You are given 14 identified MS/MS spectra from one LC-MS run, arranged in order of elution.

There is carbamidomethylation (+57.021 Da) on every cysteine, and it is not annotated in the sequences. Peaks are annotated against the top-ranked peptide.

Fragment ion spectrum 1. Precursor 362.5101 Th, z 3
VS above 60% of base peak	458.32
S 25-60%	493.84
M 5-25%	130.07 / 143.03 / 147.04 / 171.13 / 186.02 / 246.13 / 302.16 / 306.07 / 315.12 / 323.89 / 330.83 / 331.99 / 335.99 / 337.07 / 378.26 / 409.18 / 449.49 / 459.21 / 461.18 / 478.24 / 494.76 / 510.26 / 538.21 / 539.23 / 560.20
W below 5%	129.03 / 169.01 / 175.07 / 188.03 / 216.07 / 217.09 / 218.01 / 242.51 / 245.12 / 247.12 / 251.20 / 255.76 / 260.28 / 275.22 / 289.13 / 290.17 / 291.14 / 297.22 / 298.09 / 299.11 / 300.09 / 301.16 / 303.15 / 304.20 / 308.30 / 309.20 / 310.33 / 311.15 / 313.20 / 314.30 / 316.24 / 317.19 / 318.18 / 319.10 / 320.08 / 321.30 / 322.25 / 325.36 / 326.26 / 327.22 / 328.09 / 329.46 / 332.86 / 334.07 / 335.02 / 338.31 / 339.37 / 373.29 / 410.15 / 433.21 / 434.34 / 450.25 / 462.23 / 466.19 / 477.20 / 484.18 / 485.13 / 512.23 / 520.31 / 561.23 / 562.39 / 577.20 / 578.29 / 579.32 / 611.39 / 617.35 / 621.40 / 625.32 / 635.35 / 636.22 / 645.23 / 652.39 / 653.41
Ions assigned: 484.18 is y4; 378.26 is y7²⁺ +ASI; 458.32 is y8²⁺ +C; 306.07 is y8³⁺; 493.84 is y9²⁺ +A; 171.13 is b2 +VA; 449.49 is y8-H2O²⁺
Putative IDs: {"VACASIHGDR": "98%"}

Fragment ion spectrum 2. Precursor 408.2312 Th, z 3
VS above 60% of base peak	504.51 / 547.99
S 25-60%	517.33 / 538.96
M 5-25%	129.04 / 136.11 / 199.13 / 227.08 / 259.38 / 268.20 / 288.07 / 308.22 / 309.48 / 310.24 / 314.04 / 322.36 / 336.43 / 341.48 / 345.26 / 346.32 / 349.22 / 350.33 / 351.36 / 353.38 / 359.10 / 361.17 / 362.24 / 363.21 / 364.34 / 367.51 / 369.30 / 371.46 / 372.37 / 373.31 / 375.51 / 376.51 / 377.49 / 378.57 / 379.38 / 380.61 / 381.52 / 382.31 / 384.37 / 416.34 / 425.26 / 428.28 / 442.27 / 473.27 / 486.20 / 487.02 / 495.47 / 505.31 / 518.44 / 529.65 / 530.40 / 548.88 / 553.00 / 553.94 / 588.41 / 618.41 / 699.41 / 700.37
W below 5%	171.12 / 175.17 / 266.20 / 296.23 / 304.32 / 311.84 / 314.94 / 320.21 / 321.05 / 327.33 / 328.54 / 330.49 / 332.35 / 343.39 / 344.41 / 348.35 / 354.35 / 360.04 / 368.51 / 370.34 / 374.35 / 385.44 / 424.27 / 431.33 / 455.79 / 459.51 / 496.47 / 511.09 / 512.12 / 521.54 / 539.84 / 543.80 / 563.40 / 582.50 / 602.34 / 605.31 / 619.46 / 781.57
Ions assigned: 416.34 is y3 +LRK; 517.33 is y4 +T; 618.41 is y5 +T; 781.57 is y6 +Y; 504.51 is y8²⁺ +PE; 547.99 is y9²⁺ +S; 442.27 is b4; 605.31 is b5 +Y; 495.47 is y8-H2O²⁺; 199.13 is b2-NH3; 425.26 is b4-NH3; 538.96 is b9²⁺ or y9-H2O²⁺; 136.11 is Y immonium; 518.44 is y4 M+1; 619.46 is y5 M+1
Putative IDs: {"KSPEYTTLRK": "99%"}

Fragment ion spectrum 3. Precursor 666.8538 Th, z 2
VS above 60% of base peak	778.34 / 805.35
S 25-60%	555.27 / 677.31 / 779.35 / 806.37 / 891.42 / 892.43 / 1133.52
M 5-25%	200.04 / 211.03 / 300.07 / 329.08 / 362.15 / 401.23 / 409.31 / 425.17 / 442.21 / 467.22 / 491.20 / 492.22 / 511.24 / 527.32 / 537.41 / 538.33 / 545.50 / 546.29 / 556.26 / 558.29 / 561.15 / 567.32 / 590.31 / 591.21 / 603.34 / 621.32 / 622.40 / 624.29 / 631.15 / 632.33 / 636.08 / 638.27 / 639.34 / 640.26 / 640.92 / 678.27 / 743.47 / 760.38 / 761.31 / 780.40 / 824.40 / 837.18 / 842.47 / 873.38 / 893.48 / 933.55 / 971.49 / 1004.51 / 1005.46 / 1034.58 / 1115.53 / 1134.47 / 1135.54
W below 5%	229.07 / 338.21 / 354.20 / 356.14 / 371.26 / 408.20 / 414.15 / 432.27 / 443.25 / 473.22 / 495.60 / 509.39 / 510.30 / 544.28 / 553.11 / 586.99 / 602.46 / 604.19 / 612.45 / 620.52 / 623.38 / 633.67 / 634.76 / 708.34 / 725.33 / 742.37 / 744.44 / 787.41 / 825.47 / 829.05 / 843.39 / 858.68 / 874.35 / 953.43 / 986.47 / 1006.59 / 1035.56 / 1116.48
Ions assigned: 362.15 is y4; 491.20 is y5 +E; 590.31 is y6 +V; 677.31 is y7 +S; 778.34 is y8 +T; 891.42 is y9 +L; 1004.51 is y10 +L; 1133.52 is y11 +E; 200.04 is b2 +AQ; 329.08 is b3 +E; 442.21 is b4 +L; 555.27 is b5 +L; 743.47 is b7 +TS; 842.47 is b8 +V; 971.49 is b9 +E; 473.22 is y5-H2O; 760.38 is y8-H2O; 873.38 is y9-H2O; 986.47 is y10-H2O; 1115.53 is y11-H2O; 622.40 is y12-H2O²⁺; 425.17 is b4-NH3; 538.33 is b5-NH3; 638.27 is b6-H2O; 725.33 is b7-H2O; 824.40 is b8-H2O; 953.43 is b9-H2O; 414.15 is a4; 527.32 is a5; 443.25 is b4 M+1; 492.22 is y5 M+1; 556.26 is b5 M+1; 591.21 is y6 M+1; 678.27 is y7 M+1; 744.44 is b7 M+1; 779.35 is y8 M+1; 843.39 is b8 M+1; 892.43 is y9 M+1; 1005.46 is y10 M+1; 1134.47 is y11 M+1
Putative IDs: {"AQELLTSVEGGTK": "99%"}

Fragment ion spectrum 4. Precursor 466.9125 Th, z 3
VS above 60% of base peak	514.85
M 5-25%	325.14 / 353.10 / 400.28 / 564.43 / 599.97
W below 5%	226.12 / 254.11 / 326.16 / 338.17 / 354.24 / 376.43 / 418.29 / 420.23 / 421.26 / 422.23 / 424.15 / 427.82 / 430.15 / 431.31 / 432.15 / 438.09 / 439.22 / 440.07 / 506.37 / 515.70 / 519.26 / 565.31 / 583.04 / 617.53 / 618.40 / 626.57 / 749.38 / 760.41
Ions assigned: 514.85 is y8²⁺; 564.43 is y9²⁺ +V; 599.97 is y10²⁺ +A; 400.28 is y10³⁺; 353.10 is b4-H2O; 354.24 is b4-H2O M+1
Putative IDs: {"EAAVMHQLCLVK": "99%"}

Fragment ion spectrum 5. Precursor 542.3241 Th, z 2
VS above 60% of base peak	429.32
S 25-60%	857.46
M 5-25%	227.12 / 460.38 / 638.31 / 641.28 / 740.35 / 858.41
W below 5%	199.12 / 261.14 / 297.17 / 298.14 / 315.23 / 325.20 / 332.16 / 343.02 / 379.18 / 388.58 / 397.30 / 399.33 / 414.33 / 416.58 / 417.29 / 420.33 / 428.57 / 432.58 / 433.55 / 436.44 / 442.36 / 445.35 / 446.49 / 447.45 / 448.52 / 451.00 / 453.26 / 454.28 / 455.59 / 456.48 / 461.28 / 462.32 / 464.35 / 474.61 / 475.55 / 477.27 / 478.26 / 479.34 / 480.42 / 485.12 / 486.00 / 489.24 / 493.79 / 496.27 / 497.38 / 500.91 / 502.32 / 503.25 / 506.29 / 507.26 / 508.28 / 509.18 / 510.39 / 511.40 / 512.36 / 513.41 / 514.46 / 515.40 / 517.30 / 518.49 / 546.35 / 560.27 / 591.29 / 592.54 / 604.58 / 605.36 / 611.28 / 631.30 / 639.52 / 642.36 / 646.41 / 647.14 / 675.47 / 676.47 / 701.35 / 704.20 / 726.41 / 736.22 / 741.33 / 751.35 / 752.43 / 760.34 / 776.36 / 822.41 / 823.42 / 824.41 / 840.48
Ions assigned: 631.30 is y6; 857.46 is y8 +PE; 429.32 is y8²⁺; 227.12 is b2 +IL; 752.43 is b7; 823.42 is b8 +A; 199.12 is a2; 824.41 is b8 M+1; 858.41 is y8 M+1
Putative IDs: {"ILPESLVANK": "98%"}

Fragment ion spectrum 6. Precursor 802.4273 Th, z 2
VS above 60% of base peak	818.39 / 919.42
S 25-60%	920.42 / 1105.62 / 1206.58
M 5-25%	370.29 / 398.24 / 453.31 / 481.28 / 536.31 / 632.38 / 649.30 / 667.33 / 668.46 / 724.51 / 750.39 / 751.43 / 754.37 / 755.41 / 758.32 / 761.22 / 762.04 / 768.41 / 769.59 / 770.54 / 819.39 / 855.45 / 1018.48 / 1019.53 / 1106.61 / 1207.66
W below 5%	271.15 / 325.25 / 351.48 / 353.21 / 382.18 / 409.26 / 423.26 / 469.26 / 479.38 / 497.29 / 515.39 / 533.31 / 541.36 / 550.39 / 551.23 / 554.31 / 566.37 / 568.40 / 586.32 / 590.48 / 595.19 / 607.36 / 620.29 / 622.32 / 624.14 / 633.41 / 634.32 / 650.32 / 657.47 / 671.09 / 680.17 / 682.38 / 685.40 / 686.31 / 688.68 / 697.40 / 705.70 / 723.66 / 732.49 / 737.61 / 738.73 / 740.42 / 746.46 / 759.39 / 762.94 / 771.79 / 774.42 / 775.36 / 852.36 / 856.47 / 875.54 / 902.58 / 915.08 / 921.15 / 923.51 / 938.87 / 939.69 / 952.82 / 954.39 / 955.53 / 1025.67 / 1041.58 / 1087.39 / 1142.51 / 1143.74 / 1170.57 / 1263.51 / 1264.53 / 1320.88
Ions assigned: 423.26 is y3 +M(+15.99)TR; 536.31 is y4 +L; 607.36 is y5 +A; 818.39 is y7 +PN; 919.42 is y8 +T; 1018.48 is y9 +V; 1105.62 is y10 +S; 1206.58 is y11 +T; 398.24 is b5; 586.32 is b7 +TS; 685.40 is b8 +V; 481.28 is b6-H2O; 667.33 is b8-H2O; 768.41 is b9-H2O; 370.29 is a5; 855.45 is a10; 668.46 is b8-H2O M+1; 686.31 is b8 M+1; 769.59 is b9-H2O M+1; 819.39 is y7 M+1; 920.42 is y8 M+1; 1019.53 is y9 M+1; 1106.61 is y10 M+1; 1207.66 is y11 M+1
Putative IDs: {"VGAGLTSVTPNALM(+15.99)TR": "99%"}

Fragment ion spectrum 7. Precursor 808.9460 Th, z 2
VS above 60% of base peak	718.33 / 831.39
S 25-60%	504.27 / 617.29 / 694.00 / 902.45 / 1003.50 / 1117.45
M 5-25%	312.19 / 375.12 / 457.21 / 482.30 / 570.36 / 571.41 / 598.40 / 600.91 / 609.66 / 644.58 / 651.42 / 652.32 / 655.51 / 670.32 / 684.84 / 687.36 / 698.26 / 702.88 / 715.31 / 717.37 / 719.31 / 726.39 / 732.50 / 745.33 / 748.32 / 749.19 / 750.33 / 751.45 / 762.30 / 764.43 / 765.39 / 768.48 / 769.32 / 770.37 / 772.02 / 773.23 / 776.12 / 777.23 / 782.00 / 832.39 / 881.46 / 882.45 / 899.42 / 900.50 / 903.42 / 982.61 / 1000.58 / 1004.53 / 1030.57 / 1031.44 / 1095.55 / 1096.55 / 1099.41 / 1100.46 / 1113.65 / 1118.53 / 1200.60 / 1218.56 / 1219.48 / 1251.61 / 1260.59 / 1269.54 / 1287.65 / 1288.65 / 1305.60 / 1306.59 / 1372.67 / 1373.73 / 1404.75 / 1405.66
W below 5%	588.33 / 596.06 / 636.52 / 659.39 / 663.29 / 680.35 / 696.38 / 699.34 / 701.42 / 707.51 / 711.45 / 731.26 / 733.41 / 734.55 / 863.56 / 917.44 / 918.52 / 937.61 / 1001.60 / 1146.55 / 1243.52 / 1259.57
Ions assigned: 375.12 is y3 +EAR; 504.27 is y4 +E; 617.29 is y5 +L; 718.33 is y6 +T; 831.39 is y7 +I; 902.45 is y8 +A; 1003.50 is y9 +T; 1117.45 is y10 +N; 1218.56 is y11 +T; 1305.60 is y12 +S; 1404.75 is y13 +V; 702.88 is y13²⁺; 312.19 is b3 +LVV; 715.31 is b7; 899.42 is b9 +AI; 1000.58 is b10 +T; 1113.65 is b11 +L; 1100.46 is y10-NH3; 1200.60 is y11-H2O; 600.91 is y11-H2O²⁺; 1287.65 is y12-H2O; 1288.65 is y12-NH3; 694.00 is y13-H2O²⁺; 482.30 is b5-H2O; 698.26 is b7-NH3; 768.48 is b8-H2O; 769.32 is b8-NH3; 881.46 is b9-H2O; 882.45 is b9-NH3; 982.61 is b10-H2O; 1095.55 is b11-H2O; 687.36 is a7; 719.31 is y6 M+1; 770.37 is b8-NH3 M+1; 832.39 is y7 M+1; 900.50 is b9 M+1; 903.42 is y8 M+1; 1001.60 is b10 M+1; 1004.53 is y9 M+1; 1118.53 is y10 M+1; 1219.48 is y11 M+1; 1306.59 is y12 M+1; 1405.66 is y13 M+1
Putative IDs: {"LVVSTNTAITLEEAR": "99%"}

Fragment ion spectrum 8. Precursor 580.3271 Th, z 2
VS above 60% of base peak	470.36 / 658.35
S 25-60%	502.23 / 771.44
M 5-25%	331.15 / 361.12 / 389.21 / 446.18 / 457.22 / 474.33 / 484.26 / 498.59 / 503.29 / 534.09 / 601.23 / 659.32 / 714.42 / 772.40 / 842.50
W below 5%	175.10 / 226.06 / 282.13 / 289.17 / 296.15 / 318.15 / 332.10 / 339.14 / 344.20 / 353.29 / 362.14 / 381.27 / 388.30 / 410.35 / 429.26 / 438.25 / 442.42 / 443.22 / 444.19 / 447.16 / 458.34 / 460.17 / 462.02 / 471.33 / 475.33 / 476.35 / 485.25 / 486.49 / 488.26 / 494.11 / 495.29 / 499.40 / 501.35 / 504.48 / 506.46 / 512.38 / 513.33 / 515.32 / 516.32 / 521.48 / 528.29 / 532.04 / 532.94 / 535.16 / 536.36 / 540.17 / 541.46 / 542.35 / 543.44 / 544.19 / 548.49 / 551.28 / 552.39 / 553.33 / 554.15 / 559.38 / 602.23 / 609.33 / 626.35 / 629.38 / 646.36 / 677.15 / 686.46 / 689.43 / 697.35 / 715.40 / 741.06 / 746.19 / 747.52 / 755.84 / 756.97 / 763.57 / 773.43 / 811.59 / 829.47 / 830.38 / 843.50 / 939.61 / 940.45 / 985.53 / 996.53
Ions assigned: 175.10 is y1 +R; 331.15 is y3 +GV; 446.18 is y4 +D; 559.38 is y5 +L; 658.35 is y6 +V; 771.44 is y7 +L; 842.50 is y8 +A; 939.61 is y9 +P; 470.36 is y9²⁺; 996.53 is y10 +G; 318.15 is b3 +YGP; 389.21 is b4 +A; 502.23 is b5 +L; 601.23 is b6 +V; 714.42 is b7 +L; 829.47 is b8 +D; 985.53 is b10 +GV; 484.26 is b5-H2O; 361.12 is a4; 474.33 is a5; 447.16 is y4 M+1; 503.29 is b5 M+1; 602.23 is b6 M+1; 659.32 is y6 M+1; 715.40 is b7 M+1; 772.40 is y7 M+1; 830.38 is b8 M+1; 843.50 is y8 M+1
Putative IDs: {"YGPALVLDGVR": "99%"}

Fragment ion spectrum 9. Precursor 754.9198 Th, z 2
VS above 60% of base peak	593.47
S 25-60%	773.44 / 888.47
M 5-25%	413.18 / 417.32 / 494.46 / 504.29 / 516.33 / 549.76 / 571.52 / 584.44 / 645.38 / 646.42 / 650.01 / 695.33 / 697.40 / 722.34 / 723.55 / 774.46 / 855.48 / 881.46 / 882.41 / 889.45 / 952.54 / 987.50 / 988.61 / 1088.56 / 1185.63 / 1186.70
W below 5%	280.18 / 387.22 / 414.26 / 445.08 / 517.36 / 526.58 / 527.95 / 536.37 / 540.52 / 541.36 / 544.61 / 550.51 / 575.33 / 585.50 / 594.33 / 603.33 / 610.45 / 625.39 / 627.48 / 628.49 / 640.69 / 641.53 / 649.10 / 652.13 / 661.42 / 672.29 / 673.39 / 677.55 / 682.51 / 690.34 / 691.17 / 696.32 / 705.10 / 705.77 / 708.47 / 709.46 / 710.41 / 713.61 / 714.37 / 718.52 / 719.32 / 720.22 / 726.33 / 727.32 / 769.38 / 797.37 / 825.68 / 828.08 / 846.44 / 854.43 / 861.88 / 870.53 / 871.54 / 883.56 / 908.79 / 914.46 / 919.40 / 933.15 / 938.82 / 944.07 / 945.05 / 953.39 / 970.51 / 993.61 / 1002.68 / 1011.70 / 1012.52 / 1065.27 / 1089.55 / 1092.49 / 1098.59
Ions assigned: 417.32 is y3 +IER; 516.33 is y4 +V; 645.38 is y5 +E; 773.44 is y6 +K; 888.47 is y7 +D; 987.50 is y8 +V; 1088.56 is y9 +T; 1185.63 is y10 +P; 593.47 is y10²⁺; 650.01 is y11²⁺ +L; 993.61 is b9; 1092.49 is b10 +V; 870.53 is y7-H2O; 970.51 is y8-NH3; 584.44 is y10-H2O²⁺; 504.29 is b5-H2O; 719.32 is b7-NH3; 846.44 is b8-H2O; 517.36 is y4 M+1; 646.42 is y5 M+1; 720.22 is b7-NH3 M+1; 774.46 is y6 M+1; 889.45 is y7 M+1; 988.61 is y8 M+1; 1089.55 is y9 M+1; 1186.70 is y10 M+1
Putative IDs: {"(-17.03)-QVLPTVDKEVIER": "99%"}

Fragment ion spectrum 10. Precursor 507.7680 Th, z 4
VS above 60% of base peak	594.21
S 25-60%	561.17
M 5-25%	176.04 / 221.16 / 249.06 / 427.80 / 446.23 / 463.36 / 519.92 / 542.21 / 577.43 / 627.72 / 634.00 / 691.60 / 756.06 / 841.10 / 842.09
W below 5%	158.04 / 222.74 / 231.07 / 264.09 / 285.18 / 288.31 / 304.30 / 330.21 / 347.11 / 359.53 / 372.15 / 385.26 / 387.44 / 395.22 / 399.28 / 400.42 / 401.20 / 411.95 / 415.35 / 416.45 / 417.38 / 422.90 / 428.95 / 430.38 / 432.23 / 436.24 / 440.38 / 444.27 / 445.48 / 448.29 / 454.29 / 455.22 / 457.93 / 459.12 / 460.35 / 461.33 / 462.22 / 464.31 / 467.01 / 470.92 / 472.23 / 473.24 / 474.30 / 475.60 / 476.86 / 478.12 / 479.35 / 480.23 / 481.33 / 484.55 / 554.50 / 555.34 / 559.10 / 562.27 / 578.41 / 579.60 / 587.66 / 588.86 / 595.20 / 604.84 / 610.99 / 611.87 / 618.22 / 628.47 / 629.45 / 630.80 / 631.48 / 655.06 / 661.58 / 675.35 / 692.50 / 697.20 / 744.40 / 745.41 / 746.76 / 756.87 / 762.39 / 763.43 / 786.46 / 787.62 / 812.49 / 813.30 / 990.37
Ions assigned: 427.80 is y7²⁺; 463.36 is y8²⁺ +A; 519.92 is y9²⁺ +L; 577.43 is y10²⁺ +D; 634.00 is y11²⁺ +L; 691.60 is y12²⁺ +D; 756.06 is y13²⁺ +E; 812.49 is y14²⁺ +L; 542.21 is y14³⁺; 841.10 is y15²⁺ +G; 561.17 is y15³⁺; 594.21 is y16³⁺ +V; 627.72 is y17³⁺ +T; 249.06 is b2 +FT; 762.39 is b7; 231.07 is b2-H2O; 330.21 is b3-H2O; 744.40 is b7-H2O; 221.16 is a2; 745.41 is b7-H2O M+1
Putative IDs: {"FTVGLEDLDLAGHSELRR": "99%"}

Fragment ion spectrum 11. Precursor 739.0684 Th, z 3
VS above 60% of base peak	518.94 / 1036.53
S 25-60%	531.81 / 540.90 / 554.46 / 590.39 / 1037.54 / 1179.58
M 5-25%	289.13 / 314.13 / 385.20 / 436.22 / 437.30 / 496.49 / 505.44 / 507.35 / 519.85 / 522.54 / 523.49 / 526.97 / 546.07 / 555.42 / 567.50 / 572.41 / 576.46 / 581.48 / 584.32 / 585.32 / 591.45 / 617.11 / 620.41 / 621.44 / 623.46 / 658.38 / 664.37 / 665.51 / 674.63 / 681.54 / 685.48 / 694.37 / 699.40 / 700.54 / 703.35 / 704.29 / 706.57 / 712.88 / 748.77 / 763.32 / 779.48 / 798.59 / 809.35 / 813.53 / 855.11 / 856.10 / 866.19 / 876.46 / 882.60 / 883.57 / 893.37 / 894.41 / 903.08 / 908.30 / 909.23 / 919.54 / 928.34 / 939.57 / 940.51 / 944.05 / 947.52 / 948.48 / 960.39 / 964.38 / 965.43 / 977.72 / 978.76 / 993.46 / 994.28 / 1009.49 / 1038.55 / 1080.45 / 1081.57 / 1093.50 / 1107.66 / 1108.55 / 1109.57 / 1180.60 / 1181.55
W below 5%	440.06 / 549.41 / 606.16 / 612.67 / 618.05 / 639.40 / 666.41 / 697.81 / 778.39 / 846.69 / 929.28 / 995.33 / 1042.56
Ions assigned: 507.35 is y4; 620.41 is y5 +L; 882.60 is y7 +YV; 939.57 is y8 +G; 1036.53 is y9 +P; 518.94 is y9²⁺; 1107.66 is y10 +A; 554.46 is y10²⁺; 385.20 is b4; 1108.55 is b10; 1179.58 is b11 +A; 590.39 is b11²⁺; 855.11 is b16²⁺; 928.34 is b17²⁺ +F; 581.48 is b11-H2O²⁺; 883.57 is y7 M+1; 940.51 is y8 M+1; 1037.54 is y9 M+1; 1109.57 is b10 M+1; 1180.60 is b11 M+1
Putative IDs: {"VPTSHVTWSLAPGYVLFVNK": "99%"}

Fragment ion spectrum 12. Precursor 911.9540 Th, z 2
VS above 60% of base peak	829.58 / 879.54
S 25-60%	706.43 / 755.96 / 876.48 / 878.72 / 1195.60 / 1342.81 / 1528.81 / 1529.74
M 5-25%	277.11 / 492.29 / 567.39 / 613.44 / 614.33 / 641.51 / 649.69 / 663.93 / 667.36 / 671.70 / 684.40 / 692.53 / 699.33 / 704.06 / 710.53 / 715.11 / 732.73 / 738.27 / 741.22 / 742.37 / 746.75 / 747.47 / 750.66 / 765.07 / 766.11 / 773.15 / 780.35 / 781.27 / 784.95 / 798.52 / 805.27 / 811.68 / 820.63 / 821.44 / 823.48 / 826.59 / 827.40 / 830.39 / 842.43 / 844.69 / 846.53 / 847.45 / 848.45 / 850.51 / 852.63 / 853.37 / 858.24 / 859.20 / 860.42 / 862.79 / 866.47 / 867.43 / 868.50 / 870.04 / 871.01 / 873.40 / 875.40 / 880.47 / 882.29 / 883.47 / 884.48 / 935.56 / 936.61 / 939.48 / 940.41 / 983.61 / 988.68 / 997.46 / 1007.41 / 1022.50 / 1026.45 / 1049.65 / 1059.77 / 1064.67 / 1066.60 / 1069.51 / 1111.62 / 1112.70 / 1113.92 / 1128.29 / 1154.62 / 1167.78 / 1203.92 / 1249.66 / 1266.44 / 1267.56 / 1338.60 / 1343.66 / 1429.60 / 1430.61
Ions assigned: 1154.62 is y9; 1267.56 is y10 +L; 1338.60 is y11 +A; 798.52 is b8; 935.56 is b9 +H; 1195.60 is b11 +PY; 1342.81 is b12 +F; 1429.60 is b13 +S; 1528.81 is b14 +V; 829.58 is b15²⁺ +E; 277.11 is y2-H2O; 780.35 is b8-H2O; 641.51 is a7; 936.61 is b9 M+1; 1343.66 is b12 M+1; 1430.61 is b13 M+1; 1529.74 is b14 M+1
Putative IDs: {"LTAAQALEHPYFSVEF": "99%"}

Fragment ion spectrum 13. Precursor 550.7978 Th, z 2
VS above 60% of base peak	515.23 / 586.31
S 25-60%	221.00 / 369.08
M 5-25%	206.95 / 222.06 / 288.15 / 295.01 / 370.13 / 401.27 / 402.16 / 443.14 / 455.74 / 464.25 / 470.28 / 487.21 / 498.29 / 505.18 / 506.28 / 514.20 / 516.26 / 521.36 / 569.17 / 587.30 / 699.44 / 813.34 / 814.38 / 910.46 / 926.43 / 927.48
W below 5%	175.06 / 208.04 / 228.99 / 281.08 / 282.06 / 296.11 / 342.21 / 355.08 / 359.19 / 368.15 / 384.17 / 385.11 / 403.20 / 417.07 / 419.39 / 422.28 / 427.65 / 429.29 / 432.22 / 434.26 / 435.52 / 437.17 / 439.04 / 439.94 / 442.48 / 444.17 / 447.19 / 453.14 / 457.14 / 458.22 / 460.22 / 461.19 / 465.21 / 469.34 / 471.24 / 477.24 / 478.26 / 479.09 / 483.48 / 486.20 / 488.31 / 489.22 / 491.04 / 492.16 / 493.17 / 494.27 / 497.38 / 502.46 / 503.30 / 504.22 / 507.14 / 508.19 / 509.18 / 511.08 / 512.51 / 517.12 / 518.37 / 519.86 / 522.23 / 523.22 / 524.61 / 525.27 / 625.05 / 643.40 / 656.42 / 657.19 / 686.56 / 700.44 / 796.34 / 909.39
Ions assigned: 175.06 is y1 +R; 401.27 is y3 +LL; 586.31 is y5 +AN; 699.44 is y6 +I; 927.48 is y8 +NN; 464.25 is y8²⁺; 402.16 is b3 +(+42.01)-MNN; 813.34 is b7; 926.43 is b8 +L; 910.46 is y8-NH3; 385.11 is b3-NH3; 569.17 is b5-NH3; 487.21 is a4; 288.15 is y2 or b2; 515.23 is y4 or b4; 403.20 is b3 M+1; 587.30 is y5 M+1; 700.44 is y6 M+1; 814.38 is b7 M+1
Putative IDs: {"(+42.01)-MNNIANLLR": "99%"}

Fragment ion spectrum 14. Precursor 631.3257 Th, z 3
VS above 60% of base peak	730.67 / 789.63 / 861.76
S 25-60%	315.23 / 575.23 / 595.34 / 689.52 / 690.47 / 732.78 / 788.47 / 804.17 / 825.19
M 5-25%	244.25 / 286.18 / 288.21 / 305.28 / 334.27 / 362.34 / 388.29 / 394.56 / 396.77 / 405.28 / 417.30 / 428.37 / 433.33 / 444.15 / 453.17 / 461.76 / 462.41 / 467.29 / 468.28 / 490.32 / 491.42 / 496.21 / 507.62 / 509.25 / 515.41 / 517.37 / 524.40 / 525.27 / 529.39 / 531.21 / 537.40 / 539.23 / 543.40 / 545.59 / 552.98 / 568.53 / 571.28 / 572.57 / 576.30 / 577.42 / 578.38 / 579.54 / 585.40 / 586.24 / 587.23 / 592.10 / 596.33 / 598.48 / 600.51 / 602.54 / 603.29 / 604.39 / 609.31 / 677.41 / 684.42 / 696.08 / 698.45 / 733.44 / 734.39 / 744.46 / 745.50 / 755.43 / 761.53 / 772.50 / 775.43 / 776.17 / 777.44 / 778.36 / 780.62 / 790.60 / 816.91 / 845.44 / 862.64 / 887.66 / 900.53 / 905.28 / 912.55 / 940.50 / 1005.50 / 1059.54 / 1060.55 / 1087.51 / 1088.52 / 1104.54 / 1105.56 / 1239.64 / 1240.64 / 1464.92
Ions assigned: 244.25 is y2 +PK; 315.23 is y3 +A; 428.37 is y4 +I; 689.52 is y6 +NF; 788.47 is y7 +V; 887.66 is y8 +V; 444.15 is y8²⁺; 524.40 is y9²⁺ +C; 730.67 is y13²⁺; 804.17 is y14²⁺ +F; 861.76 is y15²⁺ +D; 286.18 is b3 +GID; 433.33 is b4 +F; 744.46 is b7 +PDV; 845.44 is b8 +T; 1005.50 is b9 +C; 1104.54 is b10 +V; 552.98 is b10²⁺; 602.54 is b11²⁺ +V; 732.78 is b13²⁺ +NF; 789.63 is b14²⁺ +I; 825.19 is b15²⁺ +A; 780.62 is b14-H2O²⁺; 575.23 is y5 or y10²⁺; 745.50 is b7 M+1; 1105.56 is b10 M+1
Putative IDs: {"GIDFPDVTCVVNFIAPK": "99%"}

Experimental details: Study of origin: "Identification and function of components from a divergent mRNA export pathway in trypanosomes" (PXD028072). Sampled organism(s): Trypanosoma cruzi Dm28c. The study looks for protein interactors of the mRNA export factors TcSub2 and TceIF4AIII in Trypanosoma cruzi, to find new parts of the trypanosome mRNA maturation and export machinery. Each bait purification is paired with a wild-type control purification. Affinity-purified proteins were run into 4–12% NuPAGE gel, silver-stained, excised and digested in-gel with trypsin; peptides were analysed by nano LC-MS/MS on C18 with an Orbitrap (data-dependent CID). Sample conditions: strain: Dm28c; genotype: wild type. Protein cleavage by trypsin. Which instrument? LTQ Orbitrap XL ETD. Fragment tolerance: 0.5 m/z.